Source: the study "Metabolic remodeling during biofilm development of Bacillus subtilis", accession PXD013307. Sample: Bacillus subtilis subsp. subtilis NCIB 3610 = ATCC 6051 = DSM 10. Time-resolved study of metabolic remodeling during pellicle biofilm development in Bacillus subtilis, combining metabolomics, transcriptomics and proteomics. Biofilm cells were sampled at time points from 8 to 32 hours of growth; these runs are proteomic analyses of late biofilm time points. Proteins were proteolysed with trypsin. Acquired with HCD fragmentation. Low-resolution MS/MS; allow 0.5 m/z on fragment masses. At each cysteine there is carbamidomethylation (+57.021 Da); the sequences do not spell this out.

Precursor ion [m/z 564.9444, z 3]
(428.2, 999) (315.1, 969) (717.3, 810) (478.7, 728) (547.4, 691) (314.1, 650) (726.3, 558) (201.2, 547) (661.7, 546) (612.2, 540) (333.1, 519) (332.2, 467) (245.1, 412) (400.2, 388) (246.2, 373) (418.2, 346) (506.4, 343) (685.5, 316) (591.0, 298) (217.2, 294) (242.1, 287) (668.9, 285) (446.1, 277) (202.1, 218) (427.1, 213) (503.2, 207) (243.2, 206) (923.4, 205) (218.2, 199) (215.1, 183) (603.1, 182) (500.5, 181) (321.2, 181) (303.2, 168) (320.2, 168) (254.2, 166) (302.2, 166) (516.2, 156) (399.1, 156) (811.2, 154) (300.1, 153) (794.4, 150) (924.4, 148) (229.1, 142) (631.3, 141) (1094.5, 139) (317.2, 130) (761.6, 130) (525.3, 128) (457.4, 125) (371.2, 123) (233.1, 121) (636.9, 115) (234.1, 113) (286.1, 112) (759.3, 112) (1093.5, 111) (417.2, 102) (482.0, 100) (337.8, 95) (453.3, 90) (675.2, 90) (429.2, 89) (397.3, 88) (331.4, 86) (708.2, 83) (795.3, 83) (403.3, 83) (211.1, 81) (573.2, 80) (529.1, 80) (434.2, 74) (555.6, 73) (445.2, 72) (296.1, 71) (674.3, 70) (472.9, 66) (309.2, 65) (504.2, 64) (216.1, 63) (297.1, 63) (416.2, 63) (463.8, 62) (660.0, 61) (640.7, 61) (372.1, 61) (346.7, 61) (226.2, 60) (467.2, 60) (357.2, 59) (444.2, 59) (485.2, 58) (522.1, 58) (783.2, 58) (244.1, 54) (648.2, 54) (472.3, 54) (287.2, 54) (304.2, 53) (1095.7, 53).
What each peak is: 331.4 [y3], 482.0 [y8^2+], 525.3 [y9^2+], 591.0 [y10^2+], 668.9 [y12^2+], 717.3 [y13^2+], 357.2 [b4], 242.1 [b3-H2O], 478.7 [b10^2+ or y13^3+]
Proposed peptide: ASTPGVMSHSM[+15.9949]IFGVR (strong, 90%); else ASTPGVM[+15.9949]SHSMIFGVR (very weak, 5%)
The doubt is over which residue is modified.
Chemical formula: C72H117N21O22S2
Backbone bonds with an ion: 6 of 15
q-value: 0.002